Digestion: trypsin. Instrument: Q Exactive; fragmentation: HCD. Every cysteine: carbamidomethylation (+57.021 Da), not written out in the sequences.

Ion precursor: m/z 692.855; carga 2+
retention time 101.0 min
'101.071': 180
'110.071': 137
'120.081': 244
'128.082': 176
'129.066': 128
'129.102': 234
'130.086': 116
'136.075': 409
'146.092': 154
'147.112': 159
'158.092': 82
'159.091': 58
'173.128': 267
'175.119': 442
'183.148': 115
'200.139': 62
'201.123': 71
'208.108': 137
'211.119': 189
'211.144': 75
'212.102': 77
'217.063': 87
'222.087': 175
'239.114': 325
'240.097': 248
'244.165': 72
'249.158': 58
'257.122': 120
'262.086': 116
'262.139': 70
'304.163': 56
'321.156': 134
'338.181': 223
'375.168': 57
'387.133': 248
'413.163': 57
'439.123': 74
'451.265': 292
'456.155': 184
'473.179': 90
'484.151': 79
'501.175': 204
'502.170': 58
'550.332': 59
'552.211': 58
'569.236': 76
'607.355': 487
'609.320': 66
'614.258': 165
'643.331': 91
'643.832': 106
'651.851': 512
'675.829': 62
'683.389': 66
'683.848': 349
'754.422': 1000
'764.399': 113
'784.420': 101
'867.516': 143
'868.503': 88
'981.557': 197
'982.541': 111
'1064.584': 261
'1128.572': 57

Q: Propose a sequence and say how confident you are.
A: QQM[+15.9949]NIFGVIYR
Confidence: very high
Not ruled out: nothing close

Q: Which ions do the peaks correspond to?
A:
y1 +R	175.119
y2 +Y	338.181
y3 +I	451.265
y4 +V	550.332
y5 +G	607.355
y6 +F	754.422
y8 +NI	981.557
y9 +M[+15.9949]	1128.572
b2 +QQ	257.122
y1-NH3	158.092
y2-NH3	321.156
y9-CH4SO	1064.584
b2-H2O	239.114
b2-NH3	240.097
b3-NH3	387.133
b4-NH3	501.175
b5-NH3	614.258
a1	101.071
p-H2O²⁺	683.848
internal M[+15.9949]N	262.086
internal FGV	304.163
internal M[+15.9949]NI	375.168
imm(F)	120.081
imm(Y)	136.075

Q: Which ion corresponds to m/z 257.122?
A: Identity of m/z 257.122: b2 - the first 2 residues (QQ), charge 1+.

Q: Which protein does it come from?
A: Alpha-1,4 glucan phosphorylase (DASC09_044860, A0AAV5QRJ4, Saccharomycopsis crataegensis), residues 614 to 624.

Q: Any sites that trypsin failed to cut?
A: Missed sites: 0.

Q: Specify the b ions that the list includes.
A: b2.